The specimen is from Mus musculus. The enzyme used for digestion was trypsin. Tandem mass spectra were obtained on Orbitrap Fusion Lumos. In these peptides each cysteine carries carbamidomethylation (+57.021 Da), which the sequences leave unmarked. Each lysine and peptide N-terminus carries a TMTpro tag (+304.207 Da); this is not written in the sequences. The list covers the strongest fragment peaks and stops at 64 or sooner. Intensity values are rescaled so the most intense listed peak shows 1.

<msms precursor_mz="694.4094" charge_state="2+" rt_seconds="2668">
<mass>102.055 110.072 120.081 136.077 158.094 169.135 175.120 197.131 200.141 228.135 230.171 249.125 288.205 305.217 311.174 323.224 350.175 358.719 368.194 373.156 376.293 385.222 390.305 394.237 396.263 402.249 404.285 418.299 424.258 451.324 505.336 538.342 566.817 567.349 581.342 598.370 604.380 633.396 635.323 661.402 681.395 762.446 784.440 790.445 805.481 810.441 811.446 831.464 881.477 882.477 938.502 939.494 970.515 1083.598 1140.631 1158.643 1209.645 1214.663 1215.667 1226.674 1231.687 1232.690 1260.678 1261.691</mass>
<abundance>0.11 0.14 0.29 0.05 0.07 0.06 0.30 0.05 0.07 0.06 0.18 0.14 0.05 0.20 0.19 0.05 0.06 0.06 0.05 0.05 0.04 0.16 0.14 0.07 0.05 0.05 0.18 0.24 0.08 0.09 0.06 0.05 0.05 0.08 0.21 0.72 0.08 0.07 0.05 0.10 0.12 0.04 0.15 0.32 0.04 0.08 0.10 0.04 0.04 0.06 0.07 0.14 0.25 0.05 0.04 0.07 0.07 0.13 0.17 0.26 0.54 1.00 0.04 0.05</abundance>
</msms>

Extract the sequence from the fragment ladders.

With a charge of 2+, the precursor at m/z 694.4094 amounts to 1386.804 Da as a neutral molecule.

From a start of water plus a proton (19.018), the y ions read from the C-terminal end:
y1 175.120: +156.102 = R
y2 288.205: +113.085 = L/I
y3 402.249: +114.044 = N
y5 598.370: +196.121 = possibly P + V
y? 784.440: +186.070 = possibly W, or A + D, or E + G
y? 970.515: +186.075 = W
The gap from the last y ion to the whole peptide (MH+) is 417.30, which corresponds to L/I with the terminal +304.21

b ladder (N-terminus first), start = proton (1.007):
b1 418.299: +417.292 = L/I with the terminal +304.21
b2 604.380: +186.081 = W
b3 661.402: +57.022 = G
b4 790.445: +129.043 = E

These singly charged ions give only part of the sequence: LWGE{196.121}NLR. Each L may be isoleucine.

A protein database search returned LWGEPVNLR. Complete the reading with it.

PV accounts for the 196.121 gap (calc. 196.121).
The whole peptide comes to 1386.794 Da, against 1386.804 measured.

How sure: 0.99
Interpreted peaks: 102.06 imm(E) | 158.09 y1-NH3 | 175.12 y1 | 288.21 y2 | 305.22 whole tag | 311.17 internal PVN | 385.22 y3-NH3 | 390.31 a1 | 402.25 y3 | 418.30 b1 | 424.26 internal PVNL | 581.34 y5-NH3 | 598.37 y5 | 604.38 b2 | 661.40 b3 | 762.45 a4 | 784.44 y7 | 790.45 b4 | 970.52 y8